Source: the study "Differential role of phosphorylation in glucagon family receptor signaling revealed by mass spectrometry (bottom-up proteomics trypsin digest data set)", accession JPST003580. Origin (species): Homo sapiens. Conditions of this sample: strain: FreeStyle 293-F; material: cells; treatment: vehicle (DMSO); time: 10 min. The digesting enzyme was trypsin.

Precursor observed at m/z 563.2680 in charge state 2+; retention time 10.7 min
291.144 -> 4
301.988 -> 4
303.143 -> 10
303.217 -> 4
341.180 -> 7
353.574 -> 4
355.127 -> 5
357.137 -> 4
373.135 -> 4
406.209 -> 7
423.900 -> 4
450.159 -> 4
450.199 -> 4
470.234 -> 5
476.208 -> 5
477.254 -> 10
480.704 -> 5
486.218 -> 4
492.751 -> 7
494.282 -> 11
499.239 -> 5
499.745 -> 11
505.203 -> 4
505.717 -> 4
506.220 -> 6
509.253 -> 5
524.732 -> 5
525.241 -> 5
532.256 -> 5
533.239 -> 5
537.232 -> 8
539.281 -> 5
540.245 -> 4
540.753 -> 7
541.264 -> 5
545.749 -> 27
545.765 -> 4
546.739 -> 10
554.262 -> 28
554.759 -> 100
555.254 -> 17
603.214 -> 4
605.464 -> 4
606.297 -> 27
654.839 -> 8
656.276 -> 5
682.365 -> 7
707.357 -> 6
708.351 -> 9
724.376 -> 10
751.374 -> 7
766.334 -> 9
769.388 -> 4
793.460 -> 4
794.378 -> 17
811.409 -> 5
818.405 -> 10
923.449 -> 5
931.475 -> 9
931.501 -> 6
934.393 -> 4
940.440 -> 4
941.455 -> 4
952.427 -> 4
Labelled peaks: 494.28 -> y3 +YRR, 724.38 -> y5 +TE, 811.41 -> y6 +S, 406.21 -> y6^2, 940.44 -> y7 +E, 476.21 -> b7^2, 477.25 -> y3-NH3, 606.30 -> y4-NH3, 707.36 -> y5-NH3, 794.38 -> y6-NH3, 934.39 -> b7-NH3, 554.26 -> p-H2O^2, 554.76 -> p-NH3^2
Possible peptides:
* (cam)-QESTEYRR: 40%
* QE(cam)STEYRR: 35%
These differ only in where the modification sits.
Precursor neutral mass: 1124.521 Da